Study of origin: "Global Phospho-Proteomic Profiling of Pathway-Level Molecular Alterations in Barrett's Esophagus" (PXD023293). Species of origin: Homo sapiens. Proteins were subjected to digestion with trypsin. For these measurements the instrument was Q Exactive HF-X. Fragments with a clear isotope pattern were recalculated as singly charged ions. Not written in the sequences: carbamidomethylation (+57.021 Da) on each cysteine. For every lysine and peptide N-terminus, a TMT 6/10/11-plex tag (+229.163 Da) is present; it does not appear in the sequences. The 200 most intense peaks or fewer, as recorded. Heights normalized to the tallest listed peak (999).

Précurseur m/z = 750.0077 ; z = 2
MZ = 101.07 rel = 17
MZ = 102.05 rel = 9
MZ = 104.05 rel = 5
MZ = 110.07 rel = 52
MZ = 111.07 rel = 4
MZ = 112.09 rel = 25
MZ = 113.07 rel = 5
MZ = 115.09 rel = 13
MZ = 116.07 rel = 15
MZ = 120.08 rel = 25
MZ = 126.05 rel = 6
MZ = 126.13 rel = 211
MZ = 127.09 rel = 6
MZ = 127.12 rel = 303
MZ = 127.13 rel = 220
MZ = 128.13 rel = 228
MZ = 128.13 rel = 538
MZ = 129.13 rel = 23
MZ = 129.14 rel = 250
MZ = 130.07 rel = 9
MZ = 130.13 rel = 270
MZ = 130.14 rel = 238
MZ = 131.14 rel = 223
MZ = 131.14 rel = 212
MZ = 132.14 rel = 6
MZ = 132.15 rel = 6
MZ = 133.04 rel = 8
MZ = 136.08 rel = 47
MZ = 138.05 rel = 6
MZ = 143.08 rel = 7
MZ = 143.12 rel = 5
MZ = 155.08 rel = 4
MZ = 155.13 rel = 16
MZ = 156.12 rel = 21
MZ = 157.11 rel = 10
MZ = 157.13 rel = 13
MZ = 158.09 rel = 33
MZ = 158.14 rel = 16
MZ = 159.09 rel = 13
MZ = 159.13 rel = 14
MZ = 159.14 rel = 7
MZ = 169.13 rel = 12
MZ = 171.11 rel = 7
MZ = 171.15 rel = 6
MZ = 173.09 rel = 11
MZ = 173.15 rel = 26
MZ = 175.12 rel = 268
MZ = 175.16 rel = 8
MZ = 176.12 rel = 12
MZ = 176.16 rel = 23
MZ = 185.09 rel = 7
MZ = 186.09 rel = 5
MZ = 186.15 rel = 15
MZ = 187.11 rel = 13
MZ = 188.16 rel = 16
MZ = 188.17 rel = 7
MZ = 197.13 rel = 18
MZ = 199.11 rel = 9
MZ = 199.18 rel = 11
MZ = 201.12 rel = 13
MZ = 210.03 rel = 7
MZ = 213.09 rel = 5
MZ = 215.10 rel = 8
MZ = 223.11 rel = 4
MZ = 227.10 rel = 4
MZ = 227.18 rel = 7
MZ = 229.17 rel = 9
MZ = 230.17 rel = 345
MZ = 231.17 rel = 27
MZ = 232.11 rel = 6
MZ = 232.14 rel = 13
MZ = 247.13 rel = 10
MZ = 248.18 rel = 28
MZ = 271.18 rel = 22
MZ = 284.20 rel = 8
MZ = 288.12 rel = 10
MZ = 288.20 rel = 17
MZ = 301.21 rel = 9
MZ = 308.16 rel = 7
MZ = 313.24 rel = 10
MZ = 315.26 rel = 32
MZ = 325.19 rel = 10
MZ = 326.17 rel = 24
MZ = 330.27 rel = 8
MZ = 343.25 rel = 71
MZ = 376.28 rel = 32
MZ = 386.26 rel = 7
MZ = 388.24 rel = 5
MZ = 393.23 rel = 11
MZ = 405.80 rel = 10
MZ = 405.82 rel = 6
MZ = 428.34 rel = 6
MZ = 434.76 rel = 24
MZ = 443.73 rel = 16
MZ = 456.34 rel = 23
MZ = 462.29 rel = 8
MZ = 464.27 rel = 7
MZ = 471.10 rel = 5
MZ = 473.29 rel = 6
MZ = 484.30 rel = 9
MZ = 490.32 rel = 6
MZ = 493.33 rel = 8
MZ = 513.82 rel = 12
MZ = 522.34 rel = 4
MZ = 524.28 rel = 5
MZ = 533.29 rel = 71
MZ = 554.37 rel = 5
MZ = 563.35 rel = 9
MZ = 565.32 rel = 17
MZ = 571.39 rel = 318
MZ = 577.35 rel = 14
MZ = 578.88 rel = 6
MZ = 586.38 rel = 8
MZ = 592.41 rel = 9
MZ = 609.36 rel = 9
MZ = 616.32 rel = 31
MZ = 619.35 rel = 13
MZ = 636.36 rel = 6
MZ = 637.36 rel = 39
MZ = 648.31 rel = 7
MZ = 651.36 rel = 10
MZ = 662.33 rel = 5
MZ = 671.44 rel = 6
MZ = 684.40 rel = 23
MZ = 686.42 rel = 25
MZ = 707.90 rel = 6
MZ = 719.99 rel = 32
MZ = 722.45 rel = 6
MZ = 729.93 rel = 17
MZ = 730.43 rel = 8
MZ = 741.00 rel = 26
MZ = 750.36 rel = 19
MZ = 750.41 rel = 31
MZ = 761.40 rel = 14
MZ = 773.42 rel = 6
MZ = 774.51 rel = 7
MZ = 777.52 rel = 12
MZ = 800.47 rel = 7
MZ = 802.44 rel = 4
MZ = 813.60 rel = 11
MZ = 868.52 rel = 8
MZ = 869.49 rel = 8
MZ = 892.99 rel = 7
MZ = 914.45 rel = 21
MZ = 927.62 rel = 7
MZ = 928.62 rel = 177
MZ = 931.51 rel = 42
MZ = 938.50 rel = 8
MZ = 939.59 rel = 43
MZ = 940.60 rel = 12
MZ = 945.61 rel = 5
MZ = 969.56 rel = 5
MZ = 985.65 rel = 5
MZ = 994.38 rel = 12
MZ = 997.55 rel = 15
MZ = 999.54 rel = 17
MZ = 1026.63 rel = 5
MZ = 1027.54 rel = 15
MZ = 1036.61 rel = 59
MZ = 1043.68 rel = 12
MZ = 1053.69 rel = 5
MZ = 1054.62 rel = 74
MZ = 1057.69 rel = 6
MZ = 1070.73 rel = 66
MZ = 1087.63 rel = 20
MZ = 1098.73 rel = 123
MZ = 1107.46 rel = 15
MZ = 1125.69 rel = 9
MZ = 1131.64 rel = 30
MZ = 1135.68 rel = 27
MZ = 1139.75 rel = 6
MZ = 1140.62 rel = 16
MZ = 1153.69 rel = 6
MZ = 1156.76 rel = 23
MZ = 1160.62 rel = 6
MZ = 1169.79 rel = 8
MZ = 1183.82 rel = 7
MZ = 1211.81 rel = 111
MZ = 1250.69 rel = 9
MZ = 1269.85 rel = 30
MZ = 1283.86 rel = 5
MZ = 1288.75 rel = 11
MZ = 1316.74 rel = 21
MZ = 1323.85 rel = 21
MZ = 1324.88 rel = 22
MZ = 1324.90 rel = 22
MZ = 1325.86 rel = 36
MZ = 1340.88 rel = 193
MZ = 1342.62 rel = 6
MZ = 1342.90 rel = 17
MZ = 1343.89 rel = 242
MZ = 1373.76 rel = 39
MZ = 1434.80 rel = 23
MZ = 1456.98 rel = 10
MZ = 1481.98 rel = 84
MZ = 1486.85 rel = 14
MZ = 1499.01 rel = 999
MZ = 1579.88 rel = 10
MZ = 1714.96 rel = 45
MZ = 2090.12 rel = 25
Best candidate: LIKDGLIIR (99%)
Calculated mass: 1498.0012 Da
Backbone bonds with an ion: 8 of 8
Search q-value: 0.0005
Taxon: Homo sapiens
Marked peaks: R-17 immonium at 112.09; reporter at 126.13; reporter at 127.12; reporter at 127.13; reporter at 128.13; reporter at 128.13; reporter at 129.13; reporter at 129.14; reporter at 130.13; reporter at 130.14; reporter at 131.14; reporter at 131.14; reporter iso1 at 132.14; reporter iso1 at 132.15; y1-18 at 157.11; y1-17 at 158.09; y1 at 175.12; y1 iso1 at 176.12; whole tag at 230.17; whole tag iso1 at 231.17; y2-17 at 271.18; internal-GLI at 284.20; y2 at 288.20; a1 at 315.26; b1 at 343.25; a2 at 428.34; b2 at 456.34; b5^2 at 493.33; y7^2 at 522.34; y5-17 at 554.37; y5 at 571.39; y8^2 at 578.88; internal-IKD at 586.38; y6 at 686.42; precursor-18^2 at 741.00; b3 at 813.60; b4 at 928.62; b5 at 985.65; y7 at 1043.68; a6 at 1070.73; b6 at 1098.73; y8 at 1156.76; a7 at 1183.82; b7 at 1211.81; b8 at 1324.90; precursor at 1499.01